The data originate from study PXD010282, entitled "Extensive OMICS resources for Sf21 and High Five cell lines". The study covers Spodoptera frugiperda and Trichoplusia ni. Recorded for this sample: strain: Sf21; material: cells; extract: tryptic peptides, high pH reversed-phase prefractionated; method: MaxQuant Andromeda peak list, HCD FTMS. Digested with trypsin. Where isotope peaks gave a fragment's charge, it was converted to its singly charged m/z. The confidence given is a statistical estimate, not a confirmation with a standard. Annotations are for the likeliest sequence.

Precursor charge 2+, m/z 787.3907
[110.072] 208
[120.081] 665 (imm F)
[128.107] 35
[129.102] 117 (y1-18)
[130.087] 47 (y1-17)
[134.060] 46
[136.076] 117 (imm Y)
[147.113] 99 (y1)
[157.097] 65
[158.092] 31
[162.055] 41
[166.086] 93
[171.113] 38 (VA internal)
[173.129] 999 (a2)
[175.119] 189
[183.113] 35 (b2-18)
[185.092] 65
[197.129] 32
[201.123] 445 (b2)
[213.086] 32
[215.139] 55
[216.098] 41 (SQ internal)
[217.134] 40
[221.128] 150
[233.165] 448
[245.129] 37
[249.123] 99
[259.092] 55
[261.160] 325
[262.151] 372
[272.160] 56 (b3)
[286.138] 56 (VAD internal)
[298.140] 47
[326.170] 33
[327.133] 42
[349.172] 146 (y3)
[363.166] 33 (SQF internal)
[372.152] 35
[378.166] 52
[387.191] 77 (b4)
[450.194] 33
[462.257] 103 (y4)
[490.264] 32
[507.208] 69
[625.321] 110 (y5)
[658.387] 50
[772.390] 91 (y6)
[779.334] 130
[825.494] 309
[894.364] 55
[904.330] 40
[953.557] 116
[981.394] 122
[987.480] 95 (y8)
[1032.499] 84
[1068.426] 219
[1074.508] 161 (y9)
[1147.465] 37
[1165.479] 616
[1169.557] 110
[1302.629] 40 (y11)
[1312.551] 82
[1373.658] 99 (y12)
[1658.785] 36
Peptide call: TVADLSSQFYLSDK (0.99)
Elemental formula: C70H108N16O25
Precursor mass error: -0.2 ppm
Intensity explained: 44%
Bonds covered: 10 of 13
From protein: E1 ubiquitin-activating enzyme (LOC118269427, A0A2H1X2R9)
Location: 101-114
Taxon: Spodoptera frugiperda
Measured neutral mass: 1572.767 Da
Peptide ends: one end was not made by the enzyme